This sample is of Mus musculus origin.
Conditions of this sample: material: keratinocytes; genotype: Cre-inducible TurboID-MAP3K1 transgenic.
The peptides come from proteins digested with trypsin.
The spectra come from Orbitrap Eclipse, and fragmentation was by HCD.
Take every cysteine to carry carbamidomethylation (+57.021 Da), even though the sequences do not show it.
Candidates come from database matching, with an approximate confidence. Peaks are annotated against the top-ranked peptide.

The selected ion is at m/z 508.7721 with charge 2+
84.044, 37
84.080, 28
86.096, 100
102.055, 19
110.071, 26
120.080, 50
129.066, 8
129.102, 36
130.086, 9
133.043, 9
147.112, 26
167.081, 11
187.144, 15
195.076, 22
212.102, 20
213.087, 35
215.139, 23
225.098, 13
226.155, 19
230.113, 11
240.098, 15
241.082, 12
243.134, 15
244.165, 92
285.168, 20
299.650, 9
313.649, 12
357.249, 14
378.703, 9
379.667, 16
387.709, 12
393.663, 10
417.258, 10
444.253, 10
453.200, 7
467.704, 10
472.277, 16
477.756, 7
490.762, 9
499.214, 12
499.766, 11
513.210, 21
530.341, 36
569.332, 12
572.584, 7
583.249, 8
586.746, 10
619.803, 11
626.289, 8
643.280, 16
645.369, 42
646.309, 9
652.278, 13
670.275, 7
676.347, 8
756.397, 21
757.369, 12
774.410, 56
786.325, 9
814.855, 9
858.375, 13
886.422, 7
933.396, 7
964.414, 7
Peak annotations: 147.112 = y1 +K, 417.258 = y3 +RN, 530.341 = y4 +L, 645.369 = y5 +D, 774.410 = y6 +E, 387.709 = y6(2+), 444.253 = y7(2+) +I, 243.134 = b2 +T[Formyl]I, 756.397 = b6, 378.703 = b6(2+), 129.102 = y1-H2O, 130.086 = y1-NH3, 102.055 = a1, 215.139 = a2, 499.766 = prec-H2O(2+), 84.044 = Imm-E-H2O, 84.080 = Imm-K-NH3, 86.096 = Imm-L/I
Assignment: T[Formyl]IEDLRNK, uncertain or [Formyl]-TIEDLRNK, outside chance
Localization is not certain.